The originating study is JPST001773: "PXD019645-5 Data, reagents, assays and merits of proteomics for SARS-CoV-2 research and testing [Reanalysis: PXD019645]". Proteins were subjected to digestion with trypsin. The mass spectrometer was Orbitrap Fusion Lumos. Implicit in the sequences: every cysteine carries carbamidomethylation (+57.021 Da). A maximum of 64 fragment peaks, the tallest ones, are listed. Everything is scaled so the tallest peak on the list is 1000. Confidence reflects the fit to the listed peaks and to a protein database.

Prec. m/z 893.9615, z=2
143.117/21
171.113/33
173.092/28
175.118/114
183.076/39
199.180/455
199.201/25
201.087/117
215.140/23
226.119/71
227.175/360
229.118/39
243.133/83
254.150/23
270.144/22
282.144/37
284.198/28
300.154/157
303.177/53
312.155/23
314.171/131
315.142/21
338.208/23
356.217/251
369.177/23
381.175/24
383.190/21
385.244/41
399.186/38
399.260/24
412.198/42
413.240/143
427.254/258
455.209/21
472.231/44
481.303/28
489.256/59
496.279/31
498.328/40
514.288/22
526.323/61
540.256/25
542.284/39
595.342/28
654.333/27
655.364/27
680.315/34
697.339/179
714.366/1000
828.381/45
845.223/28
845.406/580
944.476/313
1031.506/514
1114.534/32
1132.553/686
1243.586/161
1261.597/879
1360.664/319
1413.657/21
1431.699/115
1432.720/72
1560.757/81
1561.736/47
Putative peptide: LIEAVETAVM[+15.9949]PQWQR
Posterior probability: 0.99
Alternatives: nothing close
Modified residues: oxidation on M10
Chemical formula: C79H127N21O24S
Precursor mass error: +0.1 ppm
Backbone bonds with an ion: 10 of 14
Observed mass: 1785.908 Da
Peaks accounted for: y_1 at 175.118, y_2 at 303.177, y_3 at 489.256, y_5 at 714.366, y_8 at 1031.506, y_9 at 1132.553, y_10 at 1261.597, y_11 at 1360.664, y_12 at 1431.699, y_13 at 1560.757, b_2 at 227.175, b_3 at 356.217, b_4 at 427.254, b_5 at 526.323, b_6 at 655.364, y_3-NH3 at 472.231, y_5-NH3 at 697.339, y_9-H2O at 1114.534, y_10-H2O at 1243.586, b_3-H2O at 338.208, a_2 at 199.180, a_4 at 399.260, a_5 at 498.328, AV-CO internal at 143.117, AV internal at 171.113, TA internal at 173.092, EA-H2O internal at 183.076, EA internal at 201.087, IE-CO internal at 215.140, PQ internal at 226.119, VE internal at 229.118, IE internal at 243.133, EAV-H2O internal at 282.144, EAV internal at 300.154, IEA internal at 314.171, QW internal at 315.142, PQW internal at 412.198, IEAV internal at 413.240, PQWQ internal at 540.256